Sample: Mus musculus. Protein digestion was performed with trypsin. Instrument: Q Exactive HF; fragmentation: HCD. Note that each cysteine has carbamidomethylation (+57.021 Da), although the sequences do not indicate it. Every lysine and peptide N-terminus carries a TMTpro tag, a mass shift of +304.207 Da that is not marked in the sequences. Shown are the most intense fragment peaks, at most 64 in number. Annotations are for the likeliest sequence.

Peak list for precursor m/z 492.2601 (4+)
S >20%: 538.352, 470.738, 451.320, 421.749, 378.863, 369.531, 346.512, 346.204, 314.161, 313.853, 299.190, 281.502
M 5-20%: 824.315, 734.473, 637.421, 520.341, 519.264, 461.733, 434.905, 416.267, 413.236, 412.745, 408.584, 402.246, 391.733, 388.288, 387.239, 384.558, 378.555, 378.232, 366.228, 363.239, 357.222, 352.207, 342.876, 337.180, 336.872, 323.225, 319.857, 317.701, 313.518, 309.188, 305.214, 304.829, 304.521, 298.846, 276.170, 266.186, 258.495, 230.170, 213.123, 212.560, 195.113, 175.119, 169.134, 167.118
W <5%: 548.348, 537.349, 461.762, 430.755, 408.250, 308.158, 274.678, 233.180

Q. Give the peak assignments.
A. y(1) (451.320), y(2) (538.352), y(3) (637.421), y(4) (734.473), y(5)^2 (416.267), b(2) (548.348), b(2)^2 (274.678), y(2)-H2O (520.341), b(3)-H3PO4^2 (309.188), b(4)-H3PO4^2 (387.239), b(5)-H3PO4^2 (470.738), b(6)-H3PO4^2 (519.264), cleaved tag (305.214)

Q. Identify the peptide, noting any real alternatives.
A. SRS(ph)RS(ph)PPPVSK (good, 95%)

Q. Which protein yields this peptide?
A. Serine/arginine-rich splicing factor 2 (Srsf2, Q62093), residues 187 to 197.